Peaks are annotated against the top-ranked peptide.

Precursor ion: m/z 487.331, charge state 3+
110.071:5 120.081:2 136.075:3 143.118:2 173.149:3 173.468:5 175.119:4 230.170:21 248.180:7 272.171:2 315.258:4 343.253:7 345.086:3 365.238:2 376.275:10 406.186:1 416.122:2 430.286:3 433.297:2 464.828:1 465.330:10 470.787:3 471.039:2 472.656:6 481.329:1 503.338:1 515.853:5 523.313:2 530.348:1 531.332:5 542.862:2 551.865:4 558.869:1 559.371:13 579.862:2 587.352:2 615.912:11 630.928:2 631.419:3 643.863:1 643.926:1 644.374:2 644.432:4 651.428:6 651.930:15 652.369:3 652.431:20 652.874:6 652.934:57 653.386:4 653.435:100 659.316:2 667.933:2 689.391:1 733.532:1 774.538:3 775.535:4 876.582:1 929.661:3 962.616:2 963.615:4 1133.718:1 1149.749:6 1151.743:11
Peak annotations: whole tag at 230.17, a1 at 315.26, b1 at 343.25, y1 at 376.28, b2 at 430.29, y4²⁺ at 465.33, p-H2O³⁺ at 481.33, a3 at 503.34, y5²⁺ at 515.85, b3 at 531.33, b6²⁺ at 542.86, y6²⁺ at 559.37, y2 at 733.53, y4 at 929.66
Top candidate: (tmt)-LSTPVK(tmt)K(tmt) - 98%
Mods: a TMT 6/10/11-plex tag on the N-terminus, a TMT 6/10/11-plex tag on K6 and a TMT 6/10/11-plex tag on K7; Formula: C59[13C]12H125N12[15N]3O16; Calculated mass: 1458.9742 Da; Intensity explained: 20%; Protein: Calcium-transporting ATPase (CTHT_0049840, G0SBD2); Precursor neutral mass: 1458.971 Da

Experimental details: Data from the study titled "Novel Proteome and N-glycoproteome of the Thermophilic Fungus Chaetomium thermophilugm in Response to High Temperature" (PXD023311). In terms of species, the sample is from Thermochaetoides thermophila. Recorded for this sample: strain: CGMCC 3.17990; material: mycelium; medium: CCM medium; time: 3 days growth; temperature: 30, 50 and 55 °C mixed in one TMT set; fraction: 13. The proteins underwent trypsin digestion. Fragmentation was carried out by HCD, with Q Exactive Plus as the instrument.